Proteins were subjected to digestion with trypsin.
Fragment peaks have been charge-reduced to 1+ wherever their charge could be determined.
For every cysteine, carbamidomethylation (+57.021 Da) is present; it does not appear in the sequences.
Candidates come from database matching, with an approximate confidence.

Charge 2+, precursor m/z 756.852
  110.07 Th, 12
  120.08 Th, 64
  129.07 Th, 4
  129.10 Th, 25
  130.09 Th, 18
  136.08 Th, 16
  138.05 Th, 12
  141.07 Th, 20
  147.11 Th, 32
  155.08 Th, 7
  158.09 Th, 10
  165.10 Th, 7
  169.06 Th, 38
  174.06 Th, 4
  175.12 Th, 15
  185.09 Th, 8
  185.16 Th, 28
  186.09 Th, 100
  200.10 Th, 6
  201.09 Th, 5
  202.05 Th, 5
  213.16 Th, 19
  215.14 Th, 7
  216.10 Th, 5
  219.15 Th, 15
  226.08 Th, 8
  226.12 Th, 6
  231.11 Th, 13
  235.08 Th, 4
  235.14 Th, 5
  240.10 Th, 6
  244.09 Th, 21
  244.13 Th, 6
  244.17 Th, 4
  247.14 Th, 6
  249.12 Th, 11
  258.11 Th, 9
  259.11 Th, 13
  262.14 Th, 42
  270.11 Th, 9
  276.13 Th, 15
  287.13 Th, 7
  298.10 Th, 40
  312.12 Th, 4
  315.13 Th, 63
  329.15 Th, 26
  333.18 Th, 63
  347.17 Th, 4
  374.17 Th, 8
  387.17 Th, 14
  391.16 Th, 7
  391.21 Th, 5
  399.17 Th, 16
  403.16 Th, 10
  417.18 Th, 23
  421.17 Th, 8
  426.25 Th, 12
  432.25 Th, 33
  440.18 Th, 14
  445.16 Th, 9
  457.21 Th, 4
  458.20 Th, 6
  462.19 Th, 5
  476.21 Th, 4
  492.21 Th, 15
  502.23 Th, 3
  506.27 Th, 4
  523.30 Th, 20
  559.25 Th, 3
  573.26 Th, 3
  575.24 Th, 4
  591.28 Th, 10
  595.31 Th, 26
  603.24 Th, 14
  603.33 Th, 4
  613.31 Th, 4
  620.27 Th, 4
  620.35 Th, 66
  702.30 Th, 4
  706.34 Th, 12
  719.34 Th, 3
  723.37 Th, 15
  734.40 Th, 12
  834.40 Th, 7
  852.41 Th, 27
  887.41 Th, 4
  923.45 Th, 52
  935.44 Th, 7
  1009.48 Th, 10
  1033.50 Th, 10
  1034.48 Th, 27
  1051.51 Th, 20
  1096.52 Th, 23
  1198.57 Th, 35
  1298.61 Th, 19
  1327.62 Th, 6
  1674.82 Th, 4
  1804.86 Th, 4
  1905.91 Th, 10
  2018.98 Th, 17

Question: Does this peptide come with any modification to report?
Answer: None to report.

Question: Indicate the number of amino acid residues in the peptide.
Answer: Length: 13 residues.

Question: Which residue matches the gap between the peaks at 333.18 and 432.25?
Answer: The peaks are 99.07 apart, matching valine (V) with residue mass 99.07.

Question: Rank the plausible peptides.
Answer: ANEFQAEQYVADK
Est. probability: 99%

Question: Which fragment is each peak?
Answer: {"120.08": "imm(F)", "129.10": "y1-H2O", "130.09": "y1-NH3", "136.08": "imm(Y)", "147.11": "y1", "158.09": "a2", "169.06": "b2-NH3", "186.09": "b2", "200.10": "internal QA", "201.09": "internal AE", "216.10": "internal NE-CO", "226.08": "internal NE-H2O", "240.10": "internal EQ-H2O", "244.09": "internal NE", "244.13": "y2-H2O", "258.11": "internal EQ", "262.14": "y2", "276.13": "internal FQ", "287.13": "a3", "298.10": "b3-NH3", "315.13": "b3", "329.15": "internal QAE", "333.18": "y3", "347.17": "internal FQA", "403.16": "internal EQY-H2O", "421.17": "internal EQY", "432.25": "y4", "457.21": "internal QAEQ", "462.19": "b4", "476.21": "internal EFQA", "492.21": "internal AEQY", "591.28": "y10-NH3 2+", "595.31": "y5", "706.34": "y6-NH3", "723.37": "y6", "834.40": "y7-H2O", "852.41": "y7", "923.45": "y8", "1033.50": "y9-H2O", "1034.48": "y9-NH3", "1051.51": "y9", "1198.57": "y10", "1327.62": "y11"}